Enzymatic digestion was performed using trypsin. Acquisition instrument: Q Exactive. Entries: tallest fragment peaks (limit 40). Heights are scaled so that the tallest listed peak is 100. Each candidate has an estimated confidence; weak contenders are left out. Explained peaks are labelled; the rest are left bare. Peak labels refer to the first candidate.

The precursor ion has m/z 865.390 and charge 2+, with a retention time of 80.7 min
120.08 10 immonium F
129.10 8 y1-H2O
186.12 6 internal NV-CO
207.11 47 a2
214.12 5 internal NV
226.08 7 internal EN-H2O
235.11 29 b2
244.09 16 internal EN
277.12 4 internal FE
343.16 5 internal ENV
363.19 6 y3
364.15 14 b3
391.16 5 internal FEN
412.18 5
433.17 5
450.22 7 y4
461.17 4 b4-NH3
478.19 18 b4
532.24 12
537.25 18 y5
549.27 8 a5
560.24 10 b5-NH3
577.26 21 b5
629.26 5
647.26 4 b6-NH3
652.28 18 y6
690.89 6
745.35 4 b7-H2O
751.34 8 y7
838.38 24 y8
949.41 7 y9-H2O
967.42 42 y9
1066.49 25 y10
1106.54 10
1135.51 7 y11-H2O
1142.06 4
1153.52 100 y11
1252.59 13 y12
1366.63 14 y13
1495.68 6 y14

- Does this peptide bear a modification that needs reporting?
  No, none to report.

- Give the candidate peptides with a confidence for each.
  SFENVSVESVDSSSEK
Match confidence: firm

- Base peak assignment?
  m/z 1153.52 is y11: the last 11 residues (SVESVDSSSEK), charge 1+.

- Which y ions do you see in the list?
  y3, y4, y5, y6, y7, y8, y9, y10, y11, y12, y13 and y14.

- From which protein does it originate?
  Rho GTPase-activating protein 29 (ARHGAP29, Q52LW3, Homo sapiens), residues 171 to 186.

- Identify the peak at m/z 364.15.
  Peak at m/z 364.15, assigned b3: the first 3 residues (SFE), charge 1+.